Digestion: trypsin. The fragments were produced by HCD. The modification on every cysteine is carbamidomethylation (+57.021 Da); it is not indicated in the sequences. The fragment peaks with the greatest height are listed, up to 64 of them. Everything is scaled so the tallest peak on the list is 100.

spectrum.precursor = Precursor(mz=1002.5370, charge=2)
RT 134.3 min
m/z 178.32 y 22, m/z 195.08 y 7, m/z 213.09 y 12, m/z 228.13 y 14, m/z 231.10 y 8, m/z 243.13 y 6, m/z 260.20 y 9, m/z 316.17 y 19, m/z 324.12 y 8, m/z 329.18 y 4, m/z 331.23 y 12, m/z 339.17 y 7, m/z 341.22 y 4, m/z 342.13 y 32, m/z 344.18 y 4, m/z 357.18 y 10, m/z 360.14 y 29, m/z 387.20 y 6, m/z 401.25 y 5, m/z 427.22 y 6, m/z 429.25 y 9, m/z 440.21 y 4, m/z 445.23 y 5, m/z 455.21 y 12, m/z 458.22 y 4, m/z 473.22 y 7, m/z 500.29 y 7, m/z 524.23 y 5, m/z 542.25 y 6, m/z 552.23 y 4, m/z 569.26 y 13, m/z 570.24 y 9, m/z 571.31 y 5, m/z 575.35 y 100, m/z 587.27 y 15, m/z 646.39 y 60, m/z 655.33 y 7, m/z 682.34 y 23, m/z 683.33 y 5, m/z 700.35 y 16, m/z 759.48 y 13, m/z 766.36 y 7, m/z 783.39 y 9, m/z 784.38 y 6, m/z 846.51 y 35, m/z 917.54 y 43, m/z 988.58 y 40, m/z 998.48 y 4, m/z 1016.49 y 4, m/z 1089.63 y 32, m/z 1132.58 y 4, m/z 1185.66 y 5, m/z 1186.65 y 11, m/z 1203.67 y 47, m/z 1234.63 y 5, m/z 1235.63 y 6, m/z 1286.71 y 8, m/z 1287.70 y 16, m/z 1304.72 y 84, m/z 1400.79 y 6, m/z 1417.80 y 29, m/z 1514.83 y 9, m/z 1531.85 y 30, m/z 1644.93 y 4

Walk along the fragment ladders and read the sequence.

Charge 2+ and m/z 1002.5370 put the neutral mass of the precursor at 2003.059 Da.

Reading the y ions from the C-terminus, with water plus a proton (19.018) as the start:
y2 260.20: +241.18 = a gap consistent with K + L/I
y3 331.23: +71.03 = A
y5 575.35: +244.12 = a gap consistent with F + P, or L/I + M
y6 646.39: +71.04 = A
y7 759.48: +113.09 = L/I
y8 846.51: +87.03 = S
y9 917.54: +71.03 = A
y10 988.58: +71.04 = A
y11 1089.63: +101.05 = T
y12 1203.67: +114.04 = N
y13 1304.72: +101.05 = T
y14 1417.80: +113.08 = L/I
y15 1531.85: +114.05 = N
y16 1644.93: +113.08 = L/I
From the last y ion to the intact peptide (MH+): 359.14 = an open gap

b-ion ladder, read starting at the N-terminus, from a single proton (1.007):
b2 231.10: +230.09 = a gap consistent with E + T, or M + V
b3 360.14: +129.04 = E
b4 473.22: +113.08 = L/I
b5 587.27: +114.05 = N
b6 700.35: +113.08 = L/I
b ion 1016.49: +316.14 = a gap consistent with C(+57.02) + R

What the steps support is <230.09>ELNLTNTAASLA<244.12>A<241.18>; they leave the rest open. Leu and Ile weigh the same, so both are written L.

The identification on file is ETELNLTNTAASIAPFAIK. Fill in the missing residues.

- ET: calculated 230.090, observed 230.09
- PF: calculated 244.121, observed 244.12
- IK: calculated 241.179, observed 241.18
Whole peptide: calculated 2003.058 Da, measured 2003.059.

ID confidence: confident
Interpreted peaks:
- 260.20: y2+
- 331.23: y3+
- 575.35: y5+
- 646.39: y6+
- 759.48: y7+
- 846.51: y8+
- 917.54: y9+
- 988.58: y10+
- 1089.63: y11+
- 1203.67: y12+
- 1304.72: y13+
- 1417.80: y14+
- 1531.85: y15+
- 1644.93: y16+
- 231.10: b2+
- 360.14: b3+
- 473.22: b4+
- 587.27: b5+
- 700.35: b6+
- 1016.49: b9+
- 1185.66: y12-H2O+
- 1186.65: y12-NH3+
- 1286.71: y13-H2O+
- 1287.70: y13-NH3+
- 1400.79: y14-NH3+
- 1514.83: y15-NH3+
- 213.09: b2-H2O+
- 342.13: b3-H2O+
- 455.21: b4-H2O+
- 569.26: b5-H2O+
- 570.24: b5-NH3+
- 682.34: b6-H2O+
- 783.39: b7-H2O+
- 784.38: b7-NH3+
- 998.48: b9-H2O+
- 445.23: a4+
- 228.13: LN internal
- 243.13: EL internal
- 316.17: APF internal
- 329.18: NLT internal
- 339.17: ELN-H2O internal
- 341.22: LNL internal
- 344.18: TEL internal
- 357.18: ELN internal
- 387.20: APFA internal
- 429.25: IAPF internal
- 458.22: TELN internal